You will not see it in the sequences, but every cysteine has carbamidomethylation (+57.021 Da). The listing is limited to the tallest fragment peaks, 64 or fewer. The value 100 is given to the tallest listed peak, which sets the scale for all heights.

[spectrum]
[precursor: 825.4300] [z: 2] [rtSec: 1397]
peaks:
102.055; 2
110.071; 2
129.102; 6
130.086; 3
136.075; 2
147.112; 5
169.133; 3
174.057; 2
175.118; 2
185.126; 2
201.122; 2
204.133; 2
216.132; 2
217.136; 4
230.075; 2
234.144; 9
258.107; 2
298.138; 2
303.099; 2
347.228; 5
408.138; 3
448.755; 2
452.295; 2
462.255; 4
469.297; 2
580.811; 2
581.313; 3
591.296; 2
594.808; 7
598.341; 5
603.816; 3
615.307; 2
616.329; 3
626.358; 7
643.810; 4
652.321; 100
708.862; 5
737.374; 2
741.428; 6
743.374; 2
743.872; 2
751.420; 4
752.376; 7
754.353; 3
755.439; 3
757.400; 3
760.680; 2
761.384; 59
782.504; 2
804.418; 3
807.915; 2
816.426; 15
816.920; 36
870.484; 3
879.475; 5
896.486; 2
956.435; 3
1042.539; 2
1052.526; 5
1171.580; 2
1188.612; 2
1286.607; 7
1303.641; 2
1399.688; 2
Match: GRRVEGIQYEDISK
Probability correct: 0.99
Modifications: none; Monoisotopic mass: 1648.8533 Da; Error: -4.7 ppm; Protein: DNA/RNA-binding protein KIN17 (KIN, O60870); Residues: 378-391; Protein's organism: Homo sapiens; Stretches of unproven order: G1-V4, G6-Q8
Assigned peaks:
147.11,y1
234.14,y2
347.23,y3
462.26,y4
591.30,y5
754.35,y6
1052.53,y9
469.30,b4
598.34,b5
448.76,b8^2
1188.61,b10
594.81,b10^2
1303.64,b11
652.32,b11^2
708.86,b12^2
752.38,b13^2
129.10,y1-H2O
130.09,y1-NH3
216.13,y2-H2O
581.31,b5-NH3
751.42,b7-NH3
879.48,b8-NH3
1042.54,b9-NH3
1171.58,b10-NH3
1286.61,b11-NH3
643.81,b11-NH3^2
1399.69,b12-NH3
743.37,b13-H2O^2
743.87,b13-NH3^2
816.43,precursor-H2O^2
816.92,precursor-NH3^2
201.12,internal-IS
408.14,internal-YED
102.06,immonium E
136.08,immonium Y

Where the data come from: The biological material was derived from Homo sapiens. HEK293 cells lysed in guanidine hydrochloride or RIPA buffer, digested, methyl-arginine peptides immunoenriched (including monomethyl-arginine), fractionated into 14 fractions; SILAC for knockdown/inhibitor experiments; nano-UPLC on Q Exactive. Recorded for this sample: strain: HEK293; material: cells; extract: total proteome; method: SILAC labelling; fraction: 05. Enzymatic digestion was performed using trypsin. Peptide fragmentation: HCD.